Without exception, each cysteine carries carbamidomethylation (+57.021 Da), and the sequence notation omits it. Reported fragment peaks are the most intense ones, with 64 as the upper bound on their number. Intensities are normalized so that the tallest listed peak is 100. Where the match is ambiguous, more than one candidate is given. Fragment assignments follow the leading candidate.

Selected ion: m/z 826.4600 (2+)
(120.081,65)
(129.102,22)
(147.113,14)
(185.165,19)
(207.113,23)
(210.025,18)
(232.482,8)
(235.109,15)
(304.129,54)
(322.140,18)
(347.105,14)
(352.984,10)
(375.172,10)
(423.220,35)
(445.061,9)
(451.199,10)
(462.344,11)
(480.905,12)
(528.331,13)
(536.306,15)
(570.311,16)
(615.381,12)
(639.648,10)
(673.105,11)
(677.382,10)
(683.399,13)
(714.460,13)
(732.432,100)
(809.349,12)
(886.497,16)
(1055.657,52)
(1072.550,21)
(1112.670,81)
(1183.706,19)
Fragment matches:
147.113 → y_1
423.220 → y_3
536.306 → y_4
732.432 → y_6
1055.657 → y_9
528.331 → y_9²⁺
1112.670 → y_10
1183.706 → y_11
235.109 → b_2
322.140 → b_3
129.102 → y_1-H2O
304.129 → b_3-H2O
451.199 → b_4-H2O
207.113 → a_2
120.081 → F immonium
Best match: FSSFAGPLLPVIFEK - 0.99
Bonds covered: 9 of 14 | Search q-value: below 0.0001 | Order not fixed by the main ion series: F1-S2, P7-L9, P10-V11, F13-E14

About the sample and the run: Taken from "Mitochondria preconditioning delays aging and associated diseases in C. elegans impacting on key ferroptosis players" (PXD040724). The material is from Caenorhabditis elegans. The study asks whether mild iron depletion, through frataxin silencing or the iron chelator bipyridine, protects C. elegans against hypoxia-, age- and proteotoxicity-induced neuromuscular decline, possibly by counteracting ferroptosis. Proteomics of worm lysates was used to examine the mechanism. The sample: material: whole worms; extract: tryptic digest of worm lysate. Digestion of the proteins employed trypsin. Measured on Q Exactive.